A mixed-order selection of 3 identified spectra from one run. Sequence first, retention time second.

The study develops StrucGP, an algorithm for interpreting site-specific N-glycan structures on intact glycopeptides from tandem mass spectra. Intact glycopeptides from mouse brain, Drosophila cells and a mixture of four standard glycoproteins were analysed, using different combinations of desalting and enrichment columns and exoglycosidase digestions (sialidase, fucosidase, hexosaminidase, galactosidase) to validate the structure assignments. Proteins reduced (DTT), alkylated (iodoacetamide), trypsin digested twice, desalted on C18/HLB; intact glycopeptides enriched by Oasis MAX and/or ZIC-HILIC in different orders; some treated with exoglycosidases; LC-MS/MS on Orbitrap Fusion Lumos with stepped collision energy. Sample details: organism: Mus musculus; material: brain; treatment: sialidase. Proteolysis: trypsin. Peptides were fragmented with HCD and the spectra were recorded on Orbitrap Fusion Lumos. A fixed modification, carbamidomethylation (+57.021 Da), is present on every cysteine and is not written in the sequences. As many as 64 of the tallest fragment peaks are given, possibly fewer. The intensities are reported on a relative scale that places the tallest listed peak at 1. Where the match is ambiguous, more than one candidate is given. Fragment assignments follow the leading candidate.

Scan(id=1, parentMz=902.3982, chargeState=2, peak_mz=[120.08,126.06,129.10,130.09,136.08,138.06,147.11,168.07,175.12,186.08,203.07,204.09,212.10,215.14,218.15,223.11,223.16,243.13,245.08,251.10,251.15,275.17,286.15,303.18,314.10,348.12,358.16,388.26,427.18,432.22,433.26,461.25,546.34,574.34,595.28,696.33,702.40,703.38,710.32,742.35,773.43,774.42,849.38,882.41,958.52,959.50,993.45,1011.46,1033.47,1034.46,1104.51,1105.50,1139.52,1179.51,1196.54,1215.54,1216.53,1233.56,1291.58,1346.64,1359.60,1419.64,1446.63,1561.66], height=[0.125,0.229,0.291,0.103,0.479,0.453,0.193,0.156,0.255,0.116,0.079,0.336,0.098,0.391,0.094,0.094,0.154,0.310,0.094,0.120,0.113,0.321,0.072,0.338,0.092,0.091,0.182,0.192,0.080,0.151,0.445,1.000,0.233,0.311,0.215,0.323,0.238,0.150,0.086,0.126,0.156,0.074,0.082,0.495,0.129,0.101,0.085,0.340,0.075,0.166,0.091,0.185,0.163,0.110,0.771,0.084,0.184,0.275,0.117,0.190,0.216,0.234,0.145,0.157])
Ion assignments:
1196.54: y(9)
882.41: y(6)
136.08: imm. Y
215.14: a(2)
1011.46: y(7)
303.18: y(2)
696.33: y(5)
243.13: b(2)
175.12: y(1)
1359.60: y(10)
595.28: y(4)
358.16: b(3)
1139.52: y(8)
1561.66: y(12)
432.22: y(3)
1446.63: y(11)
1179.51: y(9)-NH3
993.45: y(7)-H2O
427.18: b(4)-H2O
286.15: y(2)-NH3
Best candidate: LEDSYGQEWTYEQR
Reliability: firm, 99%
Close rivals: none
Eluted at 59.9 min

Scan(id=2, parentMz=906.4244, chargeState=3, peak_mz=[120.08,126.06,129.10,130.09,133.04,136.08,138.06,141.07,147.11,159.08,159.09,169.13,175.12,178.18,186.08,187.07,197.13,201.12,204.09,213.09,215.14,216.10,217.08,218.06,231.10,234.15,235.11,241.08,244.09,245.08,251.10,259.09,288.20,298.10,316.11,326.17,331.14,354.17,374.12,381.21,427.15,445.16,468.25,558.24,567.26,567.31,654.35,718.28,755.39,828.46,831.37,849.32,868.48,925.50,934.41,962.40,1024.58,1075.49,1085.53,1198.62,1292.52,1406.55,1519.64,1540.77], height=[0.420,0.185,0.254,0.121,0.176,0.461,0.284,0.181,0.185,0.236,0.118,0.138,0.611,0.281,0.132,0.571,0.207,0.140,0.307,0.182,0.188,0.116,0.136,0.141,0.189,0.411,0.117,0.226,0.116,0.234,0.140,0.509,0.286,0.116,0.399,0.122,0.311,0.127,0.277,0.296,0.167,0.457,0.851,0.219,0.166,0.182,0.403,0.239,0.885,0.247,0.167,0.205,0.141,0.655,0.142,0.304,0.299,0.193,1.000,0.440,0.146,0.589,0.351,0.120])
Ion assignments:
1085.53: y(10)
755.39: y(7)
468.25: y(4)
925.50: y(9)
1406.55: b(12)
187.07: b(2)
259.09: int(Q[Deamidated]E)
136.08: imm. Y
445.16: b(4)
1198.62: y(11)
120.08: imm. F
234.15: y(2)
654.35: y(6)
316.11: b(3)
1519.64: b(13)
331.14: int(ICG)
381.21: y(3)
374.12: int(DQ[Deamidated]E)
129.10: y(1)-H2O
159.08: a(2)
245.08: int(DQ[Deamidated])
241.08: int(Q[Deamidated]E-H2O)
558.24: b(5)
197.13: int(IT-H2O)
231.10: int(Q[Deamidated]E-CO)
215.14: int(IT)
147.11: y(1)
567.31: y(5)
133.04: imm. C(cam)
427.15: b(4)-H2O
1292.52: b(11)
218.06: int(CG)
868.48: y(8)
251.10: int(YS)
217.08: int(DQ[Deamidated]-CO)
130.09: y(1)-NH3
1540.77: y(14)
235.11: int(SF)
298.10: b(3)-H2O
Best candidate: ADQ[Deamidated]ELMTYSHDNIICGITSVSFSK
Reliability: firm, 99%
Close rivals: none
Eluted at 82.1 min

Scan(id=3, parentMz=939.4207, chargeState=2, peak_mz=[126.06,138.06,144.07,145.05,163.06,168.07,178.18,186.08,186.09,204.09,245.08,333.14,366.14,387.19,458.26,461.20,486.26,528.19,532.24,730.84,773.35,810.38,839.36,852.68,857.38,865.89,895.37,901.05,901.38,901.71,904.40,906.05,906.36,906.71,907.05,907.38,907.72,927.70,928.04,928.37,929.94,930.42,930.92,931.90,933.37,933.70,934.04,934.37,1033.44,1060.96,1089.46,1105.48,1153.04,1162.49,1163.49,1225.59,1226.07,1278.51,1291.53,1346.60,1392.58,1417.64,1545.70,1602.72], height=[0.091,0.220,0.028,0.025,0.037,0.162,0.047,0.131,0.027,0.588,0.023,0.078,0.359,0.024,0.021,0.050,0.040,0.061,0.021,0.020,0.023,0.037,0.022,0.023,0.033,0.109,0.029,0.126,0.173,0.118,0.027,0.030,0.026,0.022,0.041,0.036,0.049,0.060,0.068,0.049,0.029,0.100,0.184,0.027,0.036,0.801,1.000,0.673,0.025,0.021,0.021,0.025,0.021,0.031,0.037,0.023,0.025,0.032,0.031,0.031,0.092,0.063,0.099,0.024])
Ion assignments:
930.92: precursor-H2O(2+) isotope
865.89: b(16)(2+)
930.42: precursor-H2O(2+)
1545.70: b(14)
1392.58: y(12)
333.14: y(3)
1417.64: b(13)
461.20: y(4)
486.26: b(5)
1163.49: y(10) isotope
857.38: b(16)-NH3(2+)
1291.53: y(11)
1162.49: y(10)
1346.60: b(12)
904.40: y(8)
1033.44: y(9)
1602.72: b(15)
387.19: b(4)
773.35: b(14)(2+)
839.36: y(15)(2+)
532.24: y(5)
458.26: a(5)
1089.46: b(10)
Best candidate: VTEGVTEEEDKEAQGQE
Reliability: firm, 99%
Close rivals: none
Eluted at 38.0 min